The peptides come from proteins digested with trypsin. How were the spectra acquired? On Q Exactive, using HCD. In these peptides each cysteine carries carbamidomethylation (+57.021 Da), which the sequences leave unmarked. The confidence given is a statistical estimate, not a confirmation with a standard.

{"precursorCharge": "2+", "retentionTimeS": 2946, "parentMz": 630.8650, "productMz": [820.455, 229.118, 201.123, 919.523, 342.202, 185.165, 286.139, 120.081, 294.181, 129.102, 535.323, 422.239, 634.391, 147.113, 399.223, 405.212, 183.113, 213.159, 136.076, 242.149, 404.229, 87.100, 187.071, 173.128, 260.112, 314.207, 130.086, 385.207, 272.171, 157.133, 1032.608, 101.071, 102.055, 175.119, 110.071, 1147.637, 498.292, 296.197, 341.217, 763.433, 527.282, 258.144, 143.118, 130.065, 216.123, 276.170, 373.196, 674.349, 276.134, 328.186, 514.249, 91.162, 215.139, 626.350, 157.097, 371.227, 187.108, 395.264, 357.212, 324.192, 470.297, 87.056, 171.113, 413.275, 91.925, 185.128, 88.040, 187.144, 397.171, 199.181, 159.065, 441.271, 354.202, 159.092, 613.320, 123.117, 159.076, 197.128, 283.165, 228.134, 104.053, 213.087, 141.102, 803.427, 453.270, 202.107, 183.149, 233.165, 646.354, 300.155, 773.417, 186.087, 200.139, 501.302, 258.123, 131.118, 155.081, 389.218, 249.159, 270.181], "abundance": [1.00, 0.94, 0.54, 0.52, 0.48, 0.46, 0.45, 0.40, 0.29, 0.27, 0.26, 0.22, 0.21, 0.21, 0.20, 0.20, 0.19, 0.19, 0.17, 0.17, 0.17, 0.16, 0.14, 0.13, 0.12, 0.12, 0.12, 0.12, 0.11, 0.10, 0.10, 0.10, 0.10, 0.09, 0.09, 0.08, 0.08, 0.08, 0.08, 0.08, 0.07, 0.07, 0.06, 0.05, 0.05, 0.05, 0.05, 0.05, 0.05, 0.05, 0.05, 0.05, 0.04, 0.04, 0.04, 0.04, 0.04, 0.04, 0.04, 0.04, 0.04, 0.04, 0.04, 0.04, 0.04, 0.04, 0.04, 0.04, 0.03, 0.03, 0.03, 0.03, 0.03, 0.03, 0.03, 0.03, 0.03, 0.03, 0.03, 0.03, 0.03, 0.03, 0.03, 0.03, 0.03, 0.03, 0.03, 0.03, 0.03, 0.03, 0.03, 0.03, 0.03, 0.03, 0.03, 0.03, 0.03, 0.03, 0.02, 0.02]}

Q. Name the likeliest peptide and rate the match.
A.
- LDIVGEVLQFK: very high, 99%

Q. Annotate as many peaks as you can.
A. imm D (88.040); imm Q (101.071); imm E (102.055); imm F (120.081); y1-H2O (129.102); y1-NH3 (130.086); y1 (147.113); int(VG) (157.097); int(GE-CO) (159.076); int(IV-CO) (185.165); int(GE) (187.071); a2 (201.123); int(IV) (213.159); b2 (229.118); int(LQ) (242.149); int(IVG) (270.181); int(QF) (276.134); y2-H2O (276.170); int(VGE) (286.139); y2 (294.181); a3 (314.207); b3-H2O (324.192); int(DIV) (328.186); int(VLQ) (341.217); b3 (342.202); int(DIVG) (385.207); int(LQF) (389.218); int(IVGE) (399.223); y3-H2O (404.229); y3-NH3 (405.212); a4 (413.275); y3 (422.239); b4 (441.271); a5 (470.297); b5 (498.292); y4 (535.323); y5 (634.391); y6 (763.433); y7-NH3 (803.427); y7 (820.455); y8 (919.523); y9 (1032.608); y10 (1147.637)